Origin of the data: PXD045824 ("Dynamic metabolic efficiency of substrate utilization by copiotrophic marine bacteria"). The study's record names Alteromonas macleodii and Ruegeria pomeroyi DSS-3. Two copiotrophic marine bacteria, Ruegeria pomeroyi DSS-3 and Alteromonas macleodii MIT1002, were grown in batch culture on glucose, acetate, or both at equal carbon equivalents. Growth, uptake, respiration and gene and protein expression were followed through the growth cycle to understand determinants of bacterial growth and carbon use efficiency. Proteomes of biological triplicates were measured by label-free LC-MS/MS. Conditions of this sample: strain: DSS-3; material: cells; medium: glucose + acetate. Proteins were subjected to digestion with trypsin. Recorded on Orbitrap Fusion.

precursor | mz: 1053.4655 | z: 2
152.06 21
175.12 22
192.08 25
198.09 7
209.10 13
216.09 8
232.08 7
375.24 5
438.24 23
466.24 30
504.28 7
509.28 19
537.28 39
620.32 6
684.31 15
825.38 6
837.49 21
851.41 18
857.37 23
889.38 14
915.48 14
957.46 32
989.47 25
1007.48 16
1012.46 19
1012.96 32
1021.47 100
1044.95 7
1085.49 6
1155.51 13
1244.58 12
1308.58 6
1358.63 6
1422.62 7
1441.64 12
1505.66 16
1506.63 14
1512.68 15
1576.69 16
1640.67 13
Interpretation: GSALHAM[Oxidation]NGTEPSM[Oxidation]GEESIR - 90%
PTMs: oxidation on M7 and oxidation on M14 | Monoisotopic mass: 2104.9154 Da | Precursor mass error: +0.5 ppm | Intensity explained: 54% | Bond coverage: 9 of 19 | Protein: Elongation factor Tu (tuf1, Q5LMR5) | Location: 168-187 | Precursor neutral mass: 2104.916 Da
Matched peaks: y1 = 175.12, y3 = 375.24, y4 = 504.28, y9 = 1021.47, y12 = 1308.58, y13 = 1422.62, y16²⁺ = 889.38, b5 = 466.24, b6 = 537.28, b7 = 684.31, y9-CH4SO = 957.46, y12-CH4SO = 1244.58, y14-CH4SO = 1505.66, y15-CH4SO = 1576.69, b3-H2O = 198.09, b7-CH4SO = 620.32, a5 = 438.24, a6 = 509.28, precursor-NH3²⁺ = 1044.95